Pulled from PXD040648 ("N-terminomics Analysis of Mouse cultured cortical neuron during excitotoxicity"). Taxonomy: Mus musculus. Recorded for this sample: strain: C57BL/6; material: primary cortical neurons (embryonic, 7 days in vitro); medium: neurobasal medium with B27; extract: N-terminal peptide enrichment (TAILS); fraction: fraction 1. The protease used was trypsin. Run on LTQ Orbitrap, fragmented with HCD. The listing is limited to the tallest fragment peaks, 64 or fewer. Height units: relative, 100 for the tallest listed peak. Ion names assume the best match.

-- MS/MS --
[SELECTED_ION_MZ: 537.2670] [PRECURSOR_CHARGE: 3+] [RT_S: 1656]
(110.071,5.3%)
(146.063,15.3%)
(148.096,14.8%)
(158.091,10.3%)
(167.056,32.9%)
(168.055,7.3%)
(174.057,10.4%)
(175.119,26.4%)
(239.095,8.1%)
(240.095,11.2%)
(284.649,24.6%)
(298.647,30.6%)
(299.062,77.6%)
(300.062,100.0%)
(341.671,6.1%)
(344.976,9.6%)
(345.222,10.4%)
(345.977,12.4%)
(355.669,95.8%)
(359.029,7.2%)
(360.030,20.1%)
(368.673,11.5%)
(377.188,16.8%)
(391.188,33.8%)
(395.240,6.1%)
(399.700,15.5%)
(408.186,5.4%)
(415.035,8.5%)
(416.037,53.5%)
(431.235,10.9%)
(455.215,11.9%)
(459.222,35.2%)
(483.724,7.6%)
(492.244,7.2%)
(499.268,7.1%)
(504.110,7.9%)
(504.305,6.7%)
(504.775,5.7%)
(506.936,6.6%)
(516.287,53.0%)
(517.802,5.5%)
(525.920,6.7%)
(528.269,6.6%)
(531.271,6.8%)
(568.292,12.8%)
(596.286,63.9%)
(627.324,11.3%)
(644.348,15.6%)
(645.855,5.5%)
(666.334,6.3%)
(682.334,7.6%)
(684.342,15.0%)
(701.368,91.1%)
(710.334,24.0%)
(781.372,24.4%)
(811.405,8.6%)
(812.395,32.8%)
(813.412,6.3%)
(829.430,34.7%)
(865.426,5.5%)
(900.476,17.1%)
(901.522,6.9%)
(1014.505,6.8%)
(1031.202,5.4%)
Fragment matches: [(175.119, "y1+ +R"), (345.222, "y3+ +GL"), (516.287, "y5+ +GN"), (644.348, "y6+ +Q"), (701.368, "y7+ +G"), (829.430, "y8+ +Q"), (900.476, "y9+ +A"), (1014.505, "y10+ +N"), (459.222, "b3+ +MEK[Butyryl]"), (596.286, "b4+ +H"), (298.647, "b4++"), (710.334, "b5+ +N"), (355.669, "b5++"), (781.372, "b6+ +A"), (391.188, "b6++"), (455.215, "b7++ +Q"), (483.724, "b8++ +G"), (158.091, "y1-NH3+"), (499.268, "y5-NH3+"), (627.324, "y6-NH3+"), (684.342, "y7-NH3+"), (812.395, "y8-NH3+"), (431.235, "a3+"), (568.292, "a4+"), (682.334, "a5+"), (531.271, "parent-H2O+++"), (110.071, "Imm-H")]
Proposed peptide: MEK[Butyryl]HNAQGQGNGLR, medium, 75%; another sequence or form, very low, 25%
Precursor neutral mass: 1608.779 Da